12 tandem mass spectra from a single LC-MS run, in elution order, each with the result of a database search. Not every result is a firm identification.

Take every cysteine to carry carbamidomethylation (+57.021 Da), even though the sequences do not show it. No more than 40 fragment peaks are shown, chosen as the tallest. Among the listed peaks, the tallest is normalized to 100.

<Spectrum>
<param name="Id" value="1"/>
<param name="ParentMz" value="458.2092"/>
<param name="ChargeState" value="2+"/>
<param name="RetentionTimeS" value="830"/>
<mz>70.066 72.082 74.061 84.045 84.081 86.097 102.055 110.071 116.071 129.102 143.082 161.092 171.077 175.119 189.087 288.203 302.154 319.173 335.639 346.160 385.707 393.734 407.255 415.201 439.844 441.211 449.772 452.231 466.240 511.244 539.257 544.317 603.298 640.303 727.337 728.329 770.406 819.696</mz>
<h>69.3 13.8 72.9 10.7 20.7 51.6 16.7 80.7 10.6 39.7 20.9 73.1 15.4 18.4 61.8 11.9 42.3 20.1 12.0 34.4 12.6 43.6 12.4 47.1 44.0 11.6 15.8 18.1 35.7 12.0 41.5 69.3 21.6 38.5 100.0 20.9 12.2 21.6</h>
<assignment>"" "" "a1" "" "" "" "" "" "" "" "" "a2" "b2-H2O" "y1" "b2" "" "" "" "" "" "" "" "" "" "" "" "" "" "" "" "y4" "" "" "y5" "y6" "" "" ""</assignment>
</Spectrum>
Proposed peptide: TSSTSYNR
Certainty: high
Elemental formula: C36H58N12O16 | Mass error: -6.0 ppm | Order not shown by the fragments: T1-S2, S5-N7

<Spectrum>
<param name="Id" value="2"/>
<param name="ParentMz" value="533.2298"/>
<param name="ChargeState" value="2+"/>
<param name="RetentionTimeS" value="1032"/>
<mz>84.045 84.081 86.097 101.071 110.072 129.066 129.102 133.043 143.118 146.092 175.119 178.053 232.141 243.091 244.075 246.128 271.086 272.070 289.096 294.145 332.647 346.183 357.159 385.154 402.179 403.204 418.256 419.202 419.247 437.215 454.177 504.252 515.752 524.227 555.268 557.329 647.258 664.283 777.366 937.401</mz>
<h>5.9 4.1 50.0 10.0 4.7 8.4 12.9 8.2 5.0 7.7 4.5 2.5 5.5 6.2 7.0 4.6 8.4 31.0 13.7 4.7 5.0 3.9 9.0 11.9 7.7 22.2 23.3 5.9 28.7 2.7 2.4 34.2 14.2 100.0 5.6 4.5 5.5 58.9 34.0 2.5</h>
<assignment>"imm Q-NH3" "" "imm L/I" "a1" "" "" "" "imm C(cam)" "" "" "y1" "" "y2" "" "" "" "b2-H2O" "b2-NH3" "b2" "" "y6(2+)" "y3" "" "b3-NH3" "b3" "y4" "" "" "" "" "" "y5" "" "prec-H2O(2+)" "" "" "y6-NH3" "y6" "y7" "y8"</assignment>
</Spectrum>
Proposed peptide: QCICTGNGR
Certainty: high
Elemental formula: C39H68N16O15S2 | Mass error: -3.8 ppm | Order not shown by the fragments: none

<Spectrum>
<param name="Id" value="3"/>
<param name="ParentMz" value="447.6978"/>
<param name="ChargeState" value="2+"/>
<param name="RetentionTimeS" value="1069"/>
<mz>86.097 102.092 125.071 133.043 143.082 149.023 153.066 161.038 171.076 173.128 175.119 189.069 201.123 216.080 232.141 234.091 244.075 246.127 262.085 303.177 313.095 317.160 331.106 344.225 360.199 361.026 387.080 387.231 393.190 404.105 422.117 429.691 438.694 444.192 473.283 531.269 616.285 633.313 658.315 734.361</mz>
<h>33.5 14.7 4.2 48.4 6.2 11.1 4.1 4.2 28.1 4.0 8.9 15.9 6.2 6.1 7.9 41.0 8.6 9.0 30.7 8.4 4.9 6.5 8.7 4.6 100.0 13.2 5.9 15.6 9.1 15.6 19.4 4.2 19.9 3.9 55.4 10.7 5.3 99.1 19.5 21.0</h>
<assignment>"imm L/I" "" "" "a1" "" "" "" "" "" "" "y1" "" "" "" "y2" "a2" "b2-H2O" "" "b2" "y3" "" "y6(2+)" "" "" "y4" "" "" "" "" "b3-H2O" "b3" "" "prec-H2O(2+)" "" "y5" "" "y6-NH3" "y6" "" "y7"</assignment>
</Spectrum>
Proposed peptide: CTCIGAGR
Certainty: high
Elemental formula: C33H59N13O12S2 | Mass error: -4.1 ppm | Order not shown by the fragments: none

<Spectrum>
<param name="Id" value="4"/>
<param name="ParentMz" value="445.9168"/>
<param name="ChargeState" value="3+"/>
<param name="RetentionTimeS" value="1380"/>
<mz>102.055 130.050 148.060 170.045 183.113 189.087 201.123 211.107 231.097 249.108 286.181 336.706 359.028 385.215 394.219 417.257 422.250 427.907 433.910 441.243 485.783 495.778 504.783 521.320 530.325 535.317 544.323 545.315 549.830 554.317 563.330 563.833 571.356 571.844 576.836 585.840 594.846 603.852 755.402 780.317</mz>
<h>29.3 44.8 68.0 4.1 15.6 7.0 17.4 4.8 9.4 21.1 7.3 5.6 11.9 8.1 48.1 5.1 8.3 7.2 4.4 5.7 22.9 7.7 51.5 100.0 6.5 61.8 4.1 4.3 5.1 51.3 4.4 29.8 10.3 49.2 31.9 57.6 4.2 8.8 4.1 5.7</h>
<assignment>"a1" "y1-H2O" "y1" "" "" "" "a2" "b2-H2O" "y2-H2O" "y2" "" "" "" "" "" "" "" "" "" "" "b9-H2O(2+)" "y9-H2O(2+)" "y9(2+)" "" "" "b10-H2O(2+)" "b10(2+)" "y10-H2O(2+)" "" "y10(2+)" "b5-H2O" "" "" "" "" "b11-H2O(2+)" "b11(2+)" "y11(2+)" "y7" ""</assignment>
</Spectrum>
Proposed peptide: EVVPRPRPGVTE
Certainty: high
Elemental formula: C58H98N18O18 | Mass error: -1.6 ppm | Order not shown by the fragments: P4-R5, P6-V10

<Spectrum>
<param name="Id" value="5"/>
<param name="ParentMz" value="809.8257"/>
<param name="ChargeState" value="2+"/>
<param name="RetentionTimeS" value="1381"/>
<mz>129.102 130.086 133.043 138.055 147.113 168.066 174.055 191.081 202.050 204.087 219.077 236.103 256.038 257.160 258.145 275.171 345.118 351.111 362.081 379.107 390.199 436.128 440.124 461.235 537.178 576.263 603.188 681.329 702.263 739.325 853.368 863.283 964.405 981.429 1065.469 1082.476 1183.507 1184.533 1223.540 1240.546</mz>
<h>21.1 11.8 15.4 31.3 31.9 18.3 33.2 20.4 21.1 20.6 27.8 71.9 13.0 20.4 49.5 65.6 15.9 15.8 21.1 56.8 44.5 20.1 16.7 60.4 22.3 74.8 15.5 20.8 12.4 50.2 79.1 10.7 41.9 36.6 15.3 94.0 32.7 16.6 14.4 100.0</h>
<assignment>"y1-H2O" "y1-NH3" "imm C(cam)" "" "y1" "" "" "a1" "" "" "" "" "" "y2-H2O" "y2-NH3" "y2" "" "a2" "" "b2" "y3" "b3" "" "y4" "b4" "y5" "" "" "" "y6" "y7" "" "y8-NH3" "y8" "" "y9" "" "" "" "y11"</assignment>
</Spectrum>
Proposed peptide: W[Dioxidation]CGTTQNYDADQK
Certainty: fairly high
Elemental formula: C66H95N19O27S | Mass error: +0.2 ppm | Order not shown by the fragments: W1-C2

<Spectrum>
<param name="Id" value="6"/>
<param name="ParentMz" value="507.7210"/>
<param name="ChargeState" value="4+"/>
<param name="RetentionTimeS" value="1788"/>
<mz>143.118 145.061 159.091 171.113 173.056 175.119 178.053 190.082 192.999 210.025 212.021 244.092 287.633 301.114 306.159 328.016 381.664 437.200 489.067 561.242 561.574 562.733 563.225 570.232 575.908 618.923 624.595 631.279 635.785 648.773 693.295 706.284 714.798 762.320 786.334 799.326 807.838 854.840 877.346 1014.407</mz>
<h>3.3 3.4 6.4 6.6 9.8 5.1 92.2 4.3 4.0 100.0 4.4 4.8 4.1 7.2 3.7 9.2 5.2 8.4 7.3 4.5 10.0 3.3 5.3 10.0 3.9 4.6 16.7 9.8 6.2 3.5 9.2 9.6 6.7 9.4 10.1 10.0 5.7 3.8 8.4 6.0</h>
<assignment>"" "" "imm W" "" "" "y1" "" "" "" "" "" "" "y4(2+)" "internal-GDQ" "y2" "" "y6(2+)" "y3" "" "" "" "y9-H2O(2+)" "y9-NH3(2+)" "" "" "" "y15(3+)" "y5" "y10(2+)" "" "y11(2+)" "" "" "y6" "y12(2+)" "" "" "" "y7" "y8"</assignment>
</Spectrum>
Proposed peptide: [Carbamyl]-IGDQWDKQHDMGHMMR
Certainty: low
Competing matches: IGDQWDK[Carbamyl]QHDMGHMMR (very low)
Positional isomers that this scan does not fully resolve.

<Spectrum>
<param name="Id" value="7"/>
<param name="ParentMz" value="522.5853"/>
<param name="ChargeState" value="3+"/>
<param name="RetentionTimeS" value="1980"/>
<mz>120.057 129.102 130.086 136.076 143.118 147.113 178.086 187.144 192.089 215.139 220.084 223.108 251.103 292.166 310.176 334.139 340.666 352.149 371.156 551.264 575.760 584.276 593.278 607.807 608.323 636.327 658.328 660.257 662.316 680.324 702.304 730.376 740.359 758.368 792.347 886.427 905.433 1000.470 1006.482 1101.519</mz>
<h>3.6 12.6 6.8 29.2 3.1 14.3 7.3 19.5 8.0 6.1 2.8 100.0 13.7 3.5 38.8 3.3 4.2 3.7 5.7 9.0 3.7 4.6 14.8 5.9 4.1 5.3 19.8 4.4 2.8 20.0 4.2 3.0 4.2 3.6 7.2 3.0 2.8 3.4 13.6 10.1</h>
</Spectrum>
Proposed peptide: not identified

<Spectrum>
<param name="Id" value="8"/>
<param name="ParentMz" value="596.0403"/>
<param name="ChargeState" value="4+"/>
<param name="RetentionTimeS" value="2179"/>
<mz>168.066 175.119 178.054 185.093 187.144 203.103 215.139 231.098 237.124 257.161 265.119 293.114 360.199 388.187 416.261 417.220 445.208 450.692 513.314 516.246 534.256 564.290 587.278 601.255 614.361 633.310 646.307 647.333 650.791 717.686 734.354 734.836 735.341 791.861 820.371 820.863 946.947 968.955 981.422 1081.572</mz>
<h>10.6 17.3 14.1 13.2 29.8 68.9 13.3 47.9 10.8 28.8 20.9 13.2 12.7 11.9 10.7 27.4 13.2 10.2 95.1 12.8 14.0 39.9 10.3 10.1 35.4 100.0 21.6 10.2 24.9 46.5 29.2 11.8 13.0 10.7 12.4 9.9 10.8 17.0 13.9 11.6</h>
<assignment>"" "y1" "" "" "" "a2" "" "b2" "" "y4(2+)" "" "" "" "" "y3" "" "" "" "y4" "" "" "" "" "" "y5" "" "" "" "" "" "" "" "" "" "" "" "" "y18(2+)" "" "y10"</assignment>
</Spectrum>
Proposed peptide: TETITGFQVDAVPANGQTPIQR with a calcium ion in place of two protons (+37.947 Da) (unlocalised)
Certainty: low

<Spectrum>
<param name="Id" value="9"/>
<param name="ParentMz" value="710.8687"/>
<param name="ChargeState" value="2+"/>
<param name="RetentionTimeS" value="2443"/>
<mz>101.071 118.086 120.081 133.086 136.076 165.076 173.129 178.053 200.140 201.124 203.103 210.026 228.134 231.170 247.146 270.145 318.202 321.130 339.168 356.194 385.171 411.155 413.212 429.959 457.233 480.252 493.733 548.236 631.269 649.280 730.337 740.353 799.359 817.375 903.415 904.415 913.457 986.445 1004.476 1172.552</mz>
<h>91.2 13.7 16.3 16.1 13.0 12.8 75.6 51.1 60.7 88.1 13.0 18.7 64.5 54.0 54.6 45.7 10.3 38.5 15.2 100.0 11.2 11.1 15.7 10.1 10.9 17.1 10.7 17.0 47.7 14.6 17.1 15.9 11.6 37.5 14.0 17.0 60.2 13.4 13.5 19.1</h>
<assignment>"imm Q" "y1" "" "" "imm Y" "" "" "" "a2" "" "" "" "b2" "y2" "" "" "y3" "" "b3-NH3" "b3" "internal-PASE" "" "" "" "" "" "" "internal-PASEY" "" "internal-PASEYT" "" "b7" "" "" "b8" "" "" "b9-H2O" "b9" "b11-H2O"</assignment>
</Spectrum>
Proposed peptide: NLQPASEYTVSLV
Certainty: high
Elemental formula: C63H101N15O22 | Mass error: -1.2 ppm | Order not shown by the fragments: N1-L2, P4-E7

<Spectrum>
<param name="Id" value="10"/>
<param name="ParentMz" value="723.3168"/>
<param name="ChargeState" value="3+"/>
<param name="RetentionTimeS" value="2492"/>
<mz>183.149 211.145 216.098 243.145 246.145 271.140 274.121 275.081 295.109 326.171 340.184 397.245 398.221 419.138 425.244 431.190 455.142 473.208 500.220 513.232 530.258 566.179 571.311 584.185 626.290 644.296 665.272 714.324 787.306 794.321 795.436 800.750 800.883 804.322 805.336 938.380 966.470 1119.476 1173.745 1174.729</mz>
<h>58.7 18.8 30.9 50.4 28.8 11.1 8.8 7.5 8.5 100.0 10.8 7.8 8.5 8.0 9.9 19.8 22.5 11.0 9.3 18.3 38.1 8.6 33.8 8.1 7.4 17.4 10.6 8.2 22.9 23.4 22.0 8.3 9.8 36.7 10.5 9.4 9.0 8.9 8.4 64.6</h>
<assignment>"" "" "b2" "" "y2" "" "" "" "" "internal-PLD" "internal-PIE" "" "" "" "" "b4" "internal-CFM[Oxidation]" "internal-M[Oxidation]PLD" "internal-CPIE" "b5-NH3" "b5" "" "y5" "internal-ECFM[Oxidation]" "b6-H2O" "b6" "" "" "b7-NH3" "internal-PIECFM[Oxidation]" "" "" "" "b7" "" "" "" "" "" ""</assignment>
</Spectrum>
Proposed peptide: TNTNVNCPIECFM[Oxidation]PLDVQ
Certainty: medium
Competing matches: TNTNVNCP[Oxidation]IECFMPLDVQ (very low)
Positional isomers that this scan does not fully resolve.

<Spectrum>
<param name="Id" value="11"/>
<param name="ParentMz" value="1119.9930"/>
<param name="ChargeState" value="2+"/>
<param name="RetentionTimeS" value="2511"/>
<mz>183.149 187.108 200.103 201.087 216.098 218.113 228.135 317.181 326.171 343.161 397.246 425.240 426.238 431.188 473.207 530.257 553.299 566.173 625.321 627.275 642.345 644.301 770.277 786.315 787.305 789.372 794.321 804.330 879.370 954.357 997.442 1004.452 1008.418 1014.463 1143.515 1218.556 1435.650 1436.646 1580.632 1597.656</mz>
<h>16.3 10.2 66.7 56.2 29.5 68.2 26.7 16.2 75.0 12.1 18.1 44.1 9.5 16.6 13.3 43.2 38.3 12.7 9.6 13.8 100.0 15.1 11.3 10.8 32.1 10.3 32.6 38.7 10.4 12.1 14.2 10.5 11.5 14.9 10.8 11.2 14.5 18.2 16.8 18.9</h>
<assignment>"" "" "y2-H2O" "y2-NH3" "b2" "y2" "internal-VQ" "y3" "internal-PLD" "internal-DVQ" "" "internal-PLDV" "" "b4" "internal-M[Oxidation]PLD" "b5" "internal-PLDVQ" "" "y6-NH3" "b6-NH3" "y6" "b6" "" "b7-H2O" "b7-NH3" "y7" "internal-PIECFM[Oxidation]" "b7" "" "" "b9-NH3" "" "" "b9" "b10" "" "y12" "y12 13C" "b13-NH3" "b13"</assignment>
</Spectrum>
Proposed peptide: TNTNVNCPIECFM[Oxidation]PLDVQA
Certainty: high
Elemental formula: C93H147N25O33S3 | Mass error: -1.8 ppm | Order not shown by the fragments: T1-N2, T3-N4, P8-I9, C11-F12, P14-D16, Q18-A19

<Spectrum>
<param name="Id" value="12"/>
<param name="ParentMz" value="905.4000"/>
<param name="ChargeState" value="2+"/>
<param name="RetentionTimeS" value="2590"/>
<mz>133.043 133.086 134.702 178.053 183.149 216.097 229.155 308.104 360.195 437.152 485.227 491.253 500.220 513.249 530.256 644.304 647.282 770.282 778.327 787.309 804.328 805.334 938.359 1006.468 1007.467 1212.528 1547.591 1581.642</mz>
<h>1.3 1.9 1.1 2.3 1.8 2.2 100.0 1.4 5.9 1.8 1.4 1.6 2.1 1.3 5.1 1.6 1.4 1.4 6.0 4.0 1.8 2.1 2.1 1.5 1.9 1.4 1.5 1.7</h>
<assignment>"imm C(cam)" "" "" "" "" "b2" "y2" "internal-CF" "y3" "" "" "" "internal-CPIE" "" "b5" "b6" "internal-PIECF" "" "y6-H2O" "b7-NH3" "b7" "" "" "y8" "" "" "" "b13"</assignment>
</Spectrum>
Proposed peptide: TNTNVNCPIECFMPL
Certainty: fairly high
Elemental formula: C76H120N20O25S3 | Mass error: -2.3 ppm | Order not shown by the fragments: T1-N2, T3-V5, P8-F12, P14-L15

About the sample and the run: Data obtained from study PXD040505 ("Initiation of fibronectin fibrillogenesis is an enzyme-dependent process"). The sample is from Homo sapiens. Digestion enzyme: trypsin. Tandem mass spectra were obtained by HCD.